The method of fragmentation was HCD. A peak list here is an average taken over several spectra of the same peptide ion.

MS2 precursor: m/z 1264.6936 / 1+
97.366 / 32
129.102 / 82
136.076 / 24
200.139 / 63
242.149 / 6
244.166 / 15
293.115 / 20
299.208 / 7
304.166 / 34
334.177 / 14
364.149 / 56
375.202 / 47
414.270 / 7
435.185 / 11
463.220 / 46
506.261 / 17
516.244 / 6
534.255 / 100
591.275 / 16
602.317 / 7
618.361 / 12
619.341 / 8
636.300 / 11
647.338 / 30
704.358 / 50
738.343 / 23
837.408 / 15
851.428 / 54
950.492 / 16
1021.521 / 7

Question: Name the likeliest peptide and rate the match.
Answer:
* AVYEAIGFVAKP (confident, 99%)

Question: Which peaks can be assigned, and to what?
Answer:
  244.166 y2 +KP
  414.270 y4 +VA
  618.361 y6 +GF
  334.177 b3 +AVY
  463.220 b4 +E
  534.255 b5 +A
  647.338 b6 +I
  704.358 b7 +G
  851.428 b8 +F
  950.492 b9 +V
  1021.521 b10 +A
  506.261 a5
  619.341 a6
  200.139 int(AK)
  242.149 int(AIG)
  293.115 int(YE)
  299.208 int(VAK)
  304.166 int(GFV)
  364.149 int(YEA)
  375.202 int(GFVA)
  136.076 imm(Y)